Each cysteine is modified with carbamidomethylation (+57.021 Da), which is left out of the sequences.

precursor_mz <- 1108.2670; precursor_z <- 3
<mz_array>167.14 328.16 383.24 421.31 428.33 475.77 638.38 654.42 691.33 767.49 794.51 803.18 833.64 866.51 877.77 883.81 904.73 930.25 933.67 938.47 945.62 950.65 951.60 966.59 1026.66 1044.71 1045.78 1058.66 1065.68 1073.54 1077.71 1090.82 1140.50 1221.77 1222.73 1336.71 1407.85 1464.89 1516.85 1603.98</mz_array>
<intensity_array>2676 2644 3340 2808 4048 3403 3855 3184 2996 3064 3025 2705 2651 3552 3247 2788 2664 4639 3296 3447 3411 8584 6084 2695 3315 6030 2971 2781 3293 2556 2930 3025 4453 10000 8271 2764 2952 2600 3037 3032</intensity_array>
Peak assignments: 428.33 (y4), 930.25 (y19^2), 950.65 (y9), 951.60 (y9+i), 1026.66 (b10-H2O), 1044.71 (b10), 1045.78 (b10+i), 1140.50 (y23^2), 1221.77 (y12), 1222.73 (y12+i), 1336.71 (y13), 1407.85 (y14), 1464.89 (b14), 1603.98 (y16)
Putative peptide: IGTLVSTLVCPPLLPSAPVADPSSPPSQLPSPK
Conf.: strong
Elemental formula: C150H248N36O46S; Monoisotopic mass: 3321.7894 Da; Bonds covered: 8 of 32; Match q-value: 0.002; Organism: Toxoplasma gondii; Order not shown by the fragments: I1-C10, P11-L14, P15-A17, P18-V19, P22-S24, P25-L29, P30-K33

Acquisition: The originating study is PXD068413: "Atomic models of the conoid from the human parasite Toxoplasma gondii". This one is from Toxoplasma gondii. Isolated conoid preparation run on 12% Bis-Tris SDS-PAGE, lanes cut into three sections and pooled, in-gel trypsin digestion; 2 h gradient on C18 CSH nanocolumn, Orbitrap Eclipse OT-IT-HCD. Proteolysis: trypsin. Note that the instrument was Orbitrap Eclipse. Fragment masses are of low resolution, good to about 0.5 m/z.